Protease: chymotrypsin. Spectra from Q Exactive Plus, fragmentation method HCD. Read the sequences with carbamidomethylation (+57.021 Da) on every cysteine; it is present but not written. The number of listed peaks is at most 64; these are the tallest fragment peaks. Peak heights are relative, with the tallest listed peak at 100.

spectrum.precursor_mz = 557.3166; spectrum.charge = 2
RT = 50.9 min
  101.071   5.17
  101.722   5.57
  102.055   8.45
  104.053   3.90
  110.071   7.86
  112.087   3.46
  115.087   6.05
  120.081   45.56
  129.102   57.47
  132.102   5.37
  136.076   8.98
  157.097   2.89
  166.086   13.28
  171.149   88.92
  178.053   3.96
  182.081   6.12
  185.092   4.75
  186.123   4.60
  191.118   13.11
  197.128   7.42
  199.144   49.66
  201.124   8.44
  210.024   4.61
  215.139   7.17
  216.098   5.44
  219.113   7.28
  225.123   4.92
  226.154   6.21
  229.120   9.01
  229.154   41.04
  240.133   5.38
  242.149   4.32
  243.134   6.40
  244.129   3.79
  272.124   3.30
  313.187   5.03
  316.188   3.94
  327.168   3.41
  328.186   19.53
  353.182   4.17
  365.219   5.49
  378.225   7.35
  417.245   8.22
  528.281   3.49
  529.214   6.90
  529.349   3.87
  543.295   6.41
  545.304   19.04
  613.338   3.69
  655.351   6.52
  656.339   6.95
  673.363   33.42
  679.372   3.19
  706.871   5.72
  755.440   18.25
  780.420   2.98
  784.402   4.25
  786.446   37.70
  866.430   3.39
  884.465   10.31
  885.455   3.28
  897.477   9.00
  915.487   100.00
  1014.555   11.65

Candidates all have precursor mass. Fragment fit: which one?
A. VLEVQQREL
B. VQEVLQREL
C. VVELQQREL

Answer C: VVELQQREL. Tally of matched b and y ions: 5 for A, 4 for B and 9 for C.

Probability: 99%
Peak annotations:
immonium Q 101.071
immonium E 102.055
immonium R-NH3 112.087
y1 132.102
a2 171.149
b2 199.144
internal VE-CO 201.124
internal VE 229.120
internal LQ 242.149
y2-H2O 243.134
b3 328.186
y3 417.245
y4-NH3 528.281
y4 545.304
y5-H2O 655.351
y5-NH3 656.339
y5 673.363
b6-H2O 679.372
y6 786.446
y7-H2O 897.477
y7 915.487
y8 1014.555